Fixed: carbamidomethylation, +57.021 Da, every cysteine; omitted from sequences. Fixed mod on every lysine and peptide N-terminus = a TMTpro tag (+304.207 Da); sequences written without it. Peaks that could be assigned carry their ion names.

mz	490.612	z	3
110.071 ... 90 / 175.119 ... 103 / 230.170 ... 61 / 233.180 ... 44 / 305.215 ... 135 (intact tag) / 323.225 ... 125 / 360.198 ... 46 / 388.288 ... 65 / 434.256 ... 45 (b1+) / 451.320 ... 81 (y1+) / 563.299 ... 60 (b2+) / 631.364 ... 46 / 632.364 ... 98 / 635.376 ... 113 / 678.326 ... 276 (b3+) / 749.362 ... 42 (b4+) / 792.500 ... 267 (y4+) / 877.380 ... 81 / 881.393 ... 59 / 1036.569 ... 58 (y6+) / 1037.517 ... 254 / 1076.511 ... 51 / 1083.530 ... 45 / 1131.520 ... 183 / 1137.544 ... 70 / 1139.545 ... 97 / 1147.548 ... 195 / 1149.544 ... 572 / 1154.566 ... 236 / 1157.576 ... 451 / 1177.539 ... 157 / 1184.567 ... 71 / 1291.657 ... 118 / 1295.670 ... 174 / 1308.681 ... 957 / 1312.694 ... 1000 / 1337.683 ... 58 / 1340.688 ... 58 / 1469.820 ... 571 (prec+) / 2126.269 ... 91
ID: EEDANRK [90%]
Chemical formula: C49[13C]14H106N14[15N]4O21
Calculated monoisotopic mass: 1468.8131 Da
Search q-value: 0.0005
Protein's organism: Rattus norvegicus
Neutral mass: 1468.814 Da
Order taken from the database: N5-R6

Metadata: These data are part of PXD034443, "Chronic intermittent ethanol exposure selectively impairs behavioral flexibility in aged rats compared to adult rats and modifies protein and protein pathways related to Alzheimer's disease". The material is from Rattus norvegicus. Sample details: material: hippocampus; time: aged (70 weeks old at start); tmt mix: ethanol gavage and water gavage rats; fraction: 14. Digest: trypsin. The measurements were made on Q Exactive HF.